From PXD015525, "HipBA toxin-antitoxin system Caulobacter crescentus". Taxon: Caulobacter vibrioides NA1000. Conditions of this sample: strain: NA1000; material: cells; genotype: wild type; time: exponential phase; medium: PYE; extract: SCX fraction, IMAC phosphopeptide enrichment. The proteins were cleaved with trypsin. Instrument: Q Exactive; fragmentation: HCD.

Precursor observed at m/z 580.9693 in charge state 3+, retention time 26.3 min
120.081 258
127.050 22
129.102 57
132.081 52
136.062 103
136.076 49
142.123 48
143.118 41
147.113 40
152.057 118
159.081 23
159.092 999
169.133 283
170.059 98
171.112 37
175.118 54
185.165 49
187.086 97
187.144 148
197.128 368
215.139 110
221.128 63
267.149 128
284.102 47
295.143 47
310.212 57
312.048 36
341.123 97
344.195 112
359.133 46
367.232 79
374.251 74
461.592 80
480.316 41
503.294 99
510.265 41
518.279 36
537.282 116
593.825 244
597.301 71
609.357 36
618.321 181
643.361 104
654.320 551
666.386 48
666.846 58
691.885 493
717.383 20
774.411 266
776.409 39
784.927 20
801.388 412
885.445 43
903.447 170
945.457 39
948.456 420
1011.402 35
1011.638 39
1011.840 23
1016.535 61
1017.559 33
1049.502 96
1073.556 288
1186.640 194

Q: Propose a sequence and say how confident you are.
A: GDWPVIGLEGVDEARK (prob. 99%)

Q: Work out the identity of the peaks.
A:
mz,ion
159.092,imm(W)
691.885,y(13)^2
197.128,PV internal
1073.556,y(10)
169.133,PV-28 internal
774.411,y(7)
593.825,y(11)^2
1186.640,y(11)
618.321,y(5)
903.447,y(8)
537.282,y(10)^2
643.361,y(12)^2
503.294,y(4)
341.123,b(3)-18
461.592,y(13)^3
367.232,PVIG internal
374.251,y(3)
1016.535,y(9)
129.102,y(1)-18
310.212,PVI internal
359.133,b(3)
885.445,y(8)-18
143.118,IG-28 internal
480.316,PVIGL internal
147.113,y(1)
776.409,y(14)-17^2
171.112,IG internal
609.357,PVIGLE internal
717.383,y(6)
784.927,y(14)^2
Probable second peptide in the scan: LTFFGSYTAR (2+, m/z 581.80): y(1) 175.118, b(2) 215.139, y(4) 510.265, y(5) 597.301, y(6) 654.320, y(7) 801.388, y(8) 948.456, y(9) 1049.502